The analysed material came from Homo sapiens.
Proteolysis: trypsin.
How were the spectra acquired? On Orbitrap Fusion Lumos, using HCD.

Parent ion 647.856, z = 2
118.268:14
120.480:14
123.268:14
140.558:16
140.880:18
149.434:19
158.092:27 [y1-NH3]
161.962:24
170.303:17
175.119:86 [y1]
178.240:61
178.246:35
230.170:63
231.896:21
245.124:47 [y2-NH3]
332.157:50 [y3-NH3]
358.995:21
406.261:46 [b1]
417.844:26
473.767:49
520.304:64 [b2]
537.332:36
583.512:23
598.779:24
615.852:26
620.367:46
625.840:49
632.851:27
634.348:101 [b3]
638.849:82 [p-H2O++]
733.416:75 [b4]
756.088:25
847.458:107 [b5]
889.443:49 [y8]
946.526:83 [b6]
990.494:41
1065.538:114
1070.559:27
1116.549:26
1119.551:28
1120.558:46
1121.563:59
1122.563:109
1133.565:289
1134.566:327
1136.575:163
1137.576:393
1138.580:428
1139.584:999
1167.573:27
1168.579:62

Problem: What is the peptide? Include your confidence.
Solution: (+304.21)-TNNVNVSSR
Estimated probability: 99%
Other possibilities: none

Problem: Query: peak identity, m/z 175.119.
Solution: The signal at m/z 175.119 is annotated y1: the last residue (R), charge 1+.

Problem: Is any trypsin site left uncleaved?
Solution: Missed cleavages: none.

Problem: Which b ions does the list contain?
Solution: b1, b2, b3, b4, b5 and b6.